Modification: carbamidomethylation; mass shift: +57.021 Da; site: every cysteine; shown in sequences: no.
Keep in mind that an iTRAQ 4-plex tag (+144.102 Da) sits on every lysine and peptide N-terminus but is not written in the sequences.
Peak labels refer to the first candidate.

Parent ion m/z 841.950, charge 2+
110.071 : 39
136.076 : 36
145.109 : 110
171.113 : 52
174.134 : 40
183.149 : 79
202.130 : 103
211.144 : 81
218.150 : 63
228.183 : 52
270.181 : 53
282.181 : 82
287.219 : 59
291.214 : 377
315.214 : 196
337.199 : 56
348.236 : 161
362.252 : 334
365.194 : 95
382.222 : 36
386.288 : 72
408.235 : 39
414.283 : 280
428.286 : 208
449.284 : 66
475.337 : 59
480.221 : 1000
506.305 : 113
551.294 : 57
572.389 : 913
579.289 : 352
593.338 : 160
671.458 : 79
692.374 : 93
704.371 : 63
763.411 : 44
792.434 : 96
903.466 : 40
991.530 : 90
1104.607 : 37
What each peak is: {"imm(Y)": 136.076, "whole tag": 145.109, "a1": 174.134, "b1": 202.130, "y1": 291.214, "a2": 337.199, "y2": 348.236, "b2": 365.194, "y3": 449.284, "b3": 480.221, "y4": 506.305, "a4": 551.294, "b4": 579.289, "y5": 593.338, "b5": 692.374, "y6-17": 704.371, "b6": 763.411, "y7": 792.434, "y8-17": 903.466, "y9": 991.530, "y10": 1104.607}
Best hit: GYDVIAQAQSGTGK
P(correct): 99%
Other candidates: n/a
Modified residues: only the fixed ones
Chemical formula: C67[13C]6H119N19[15N]2O24
Share of listed intensity explained: 53%
Cleavages seen: 12 of 13
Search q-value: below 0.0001
Residues whose order the peaks leave open: A8-Q9

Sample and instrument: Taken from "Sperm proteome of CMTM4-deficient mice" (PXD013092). Sample organism: Mus musculus. Conditions of this sample: material: sperm; itraq mix: Cmtm4 knockout and wild type. The protein sample was treated with trypsin for digestion. The instrument used was Q Exactive.